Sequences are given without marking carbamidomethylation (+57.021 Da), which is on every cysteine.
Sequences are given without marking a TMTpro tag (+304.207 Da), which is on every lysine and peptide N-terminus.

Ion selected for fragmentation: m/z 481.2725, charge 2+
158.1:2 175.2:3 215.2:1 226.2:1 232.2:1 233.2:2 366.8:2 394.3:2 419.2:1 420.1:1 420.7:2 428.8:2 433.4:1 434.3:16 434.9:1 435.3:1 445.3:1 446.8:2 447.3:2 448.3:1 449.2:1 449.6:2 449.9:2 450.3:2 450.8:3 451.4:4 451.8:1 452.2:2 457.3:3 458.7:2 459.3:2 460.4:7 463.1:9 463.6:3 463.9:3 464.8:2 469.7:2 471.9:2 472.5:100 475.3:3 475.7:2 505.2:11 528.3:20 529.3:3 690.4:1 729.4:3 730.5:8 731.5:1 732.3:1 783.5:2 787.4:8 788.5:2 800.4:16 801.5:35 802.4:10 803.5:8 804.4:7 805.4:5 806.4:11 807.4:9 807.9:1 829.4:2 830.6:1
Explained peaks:
| m/z | ion |
|---|---|
| 175.2 | y1 |
| 457.3 | y5 |
| 528.3 | y6 |
| 434.3 | b1 |
| 505.2 | b2 |
| 730.5 | b5 |
| 787.4 | b6 |
| 472.5 | precursor-H2O(2+) |
| 529.3 | y6 13C |
| 731.5 | b5 13C |
| 788.5 | b6 13C |
Rank 1: EAGAPGR 0.80
Observed mass: 960.530 Da

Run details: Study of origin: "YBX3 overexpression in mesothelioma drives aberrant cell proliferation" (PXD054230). The analysed material came from Homo sapiens. Sample conditions: material: cultured cells; extract: OOPS interface (RNA-bound proteins); mixed conditions: mesothelioma patient-derived cell lines 7T, 8T, 13T and healthy primary control cells. The proteins were cleaved with trypsin. Fragmentation: CID; instrument: Orbitrap Fusion Lumos. Expect fragment mass errors of up to 0.5 m/z.